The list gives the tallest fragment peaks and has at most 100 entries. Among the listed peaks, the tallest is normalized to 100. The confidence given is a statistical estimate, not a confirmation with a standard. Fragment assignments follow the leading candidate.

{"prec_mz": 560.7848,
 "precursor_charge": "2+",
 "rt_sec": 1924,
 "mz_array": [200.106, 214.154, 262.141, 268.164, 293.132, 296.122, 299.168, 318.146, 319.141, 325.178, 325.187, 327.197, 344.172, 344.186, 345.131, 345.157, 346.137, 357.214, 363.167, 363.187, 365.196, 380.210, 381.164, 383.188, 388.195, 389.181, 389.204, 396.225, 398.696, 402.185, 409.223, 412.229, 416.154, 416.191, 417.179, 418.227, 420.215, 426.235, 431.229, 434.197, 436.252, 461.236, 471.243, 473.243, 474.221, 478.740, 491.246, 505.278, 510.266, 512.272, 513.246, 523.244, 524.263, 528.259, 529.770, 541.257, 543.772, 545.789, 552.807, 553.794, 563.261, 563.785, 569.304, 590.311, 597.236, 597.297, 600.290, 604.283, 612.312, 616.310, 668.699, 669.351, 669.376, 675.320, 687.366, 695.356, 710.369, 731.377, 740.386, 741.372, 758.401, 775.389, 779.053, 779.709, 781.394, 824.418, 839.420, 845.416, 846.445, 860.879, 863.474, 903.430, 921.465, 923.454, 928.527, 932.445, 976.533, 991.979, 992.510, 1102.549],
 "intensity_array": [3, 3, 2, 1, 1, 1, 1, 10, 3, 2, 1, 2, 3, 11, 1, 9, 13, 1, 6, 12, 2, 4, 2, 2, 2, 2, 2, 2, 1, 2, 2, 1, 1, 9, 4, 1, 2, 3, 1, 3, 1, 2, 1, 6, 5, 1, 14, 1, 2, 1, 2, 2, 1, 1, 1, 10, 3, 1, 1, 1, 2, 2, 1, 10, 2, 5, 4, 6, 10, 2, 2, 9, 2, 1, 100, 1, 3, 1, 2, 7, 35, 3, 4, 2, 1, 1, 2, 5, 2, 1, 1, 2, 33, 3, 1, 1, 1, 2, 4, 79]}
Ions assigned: 200.106 b2, 262.141 y2, 268.164 APV internal, 325.187 PVQ internal, 344.186 y6²⁺, 345.157 b3-H2O, 346.137 b3-NH3, 363.167 b3, 363.187 y3, 396.225 APVQ internal, 416.191 b4-H2O, 417.179 b4-NH3, 426.235 PVQT internal, 431.229 YAPV internal, 434.197 b4, 461.236 y8²⁺, 473.243 y4-H2O, 474.221 y4-NH3, 491.246 y4, 513.246 b5-H2O, 541.257 PVQTD internal, 590.311 y5, 612.312 b6-H2O, 669.351 y6-H2O, 687.366 y6, 741.372 y7-NH3, 758.401 y7, 921.465 y8, 992.510 y9
Best candidate: QAYAPVQTDK 0.99
Modified residues: none
Molecular formula: C49H77N13O17
Calculated mass: 1119.5560 Da
Matched intensity: 60%
Protein: M16 family peptidase (CCNA_02661, A0A0H3CB39)
Residues: 801-810
Protein's organism: Caulobacter vibrioides
Measured neutral mass: 1119.555 Da
Stretches of unproven order: D9-K10

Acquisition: The analysed material came from Caulobacter vibrioides NA1000. Conditions of this sample: strain: NA1000; material: whole cells. The peptides result from digestion with trypsin. Spectrometer: timsTOF Pro.